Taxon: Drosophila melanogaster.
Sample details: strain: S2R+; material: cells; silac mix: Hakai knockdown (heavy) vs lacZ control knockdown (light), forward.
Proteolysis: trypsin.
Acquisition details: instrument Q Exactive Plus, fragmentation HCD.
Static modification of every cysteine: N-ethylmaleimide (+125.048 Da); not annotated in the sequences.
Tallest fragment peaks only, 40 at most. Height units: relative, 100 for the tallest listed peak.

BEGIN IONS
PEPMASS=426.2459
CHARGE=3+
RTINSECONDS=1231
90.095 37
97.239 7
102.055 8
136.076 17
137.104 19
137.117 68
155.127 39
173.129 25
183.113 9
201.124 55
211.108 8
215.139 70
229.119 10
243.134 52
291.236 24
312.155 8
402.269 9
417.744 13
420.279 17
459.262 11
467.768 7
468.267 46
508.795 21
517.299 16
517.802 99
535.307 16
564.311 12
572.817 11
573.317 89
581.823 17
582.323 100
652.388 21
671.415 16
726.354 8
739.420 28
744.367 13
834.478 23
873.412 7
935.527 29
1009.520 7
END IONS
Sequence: IEVTYK(+8)DEK(+8)K(+8) - 0.99
Calculated monoisotopic mass: 1275.7137 Da
Mass error: +1.7 ppm
Share of listed intensity explained: 81%
Cleavages seen: 9 of 9
Source protein: Heat shock 70 kDa protein cognate 4 (Hsc70-4, P11147)
Position in protein: 103-112
Organism: Drosophila melanogaster
Precursor neutral mass: 1275.716 Da
Order not fixed by the main ion series: none
Annotated peaks:
mz,ion
102.055,immonium E
136.076,immonium Y
137.117,y1-H2O+
155.127,y1+
173.129,int VT-CO
183.113,int VT-H2O
201.124,int VT
211.108,int EV-H2O
215.139,a2+
229.119,int EV
243.134,b2+
291.236,y2+
402.269,y3-H2O+
417.744,y6++
420.279,y3+
459.262,y7-H2O++
468.267,y7++
508.795,y8-H2O++
517.299,y4-H2O+
517.802,y8++
535.307,y4+
573.317,y9-H2O++
582.323,y9++
671.415,y5+
834.478,y6+
935.527,y7+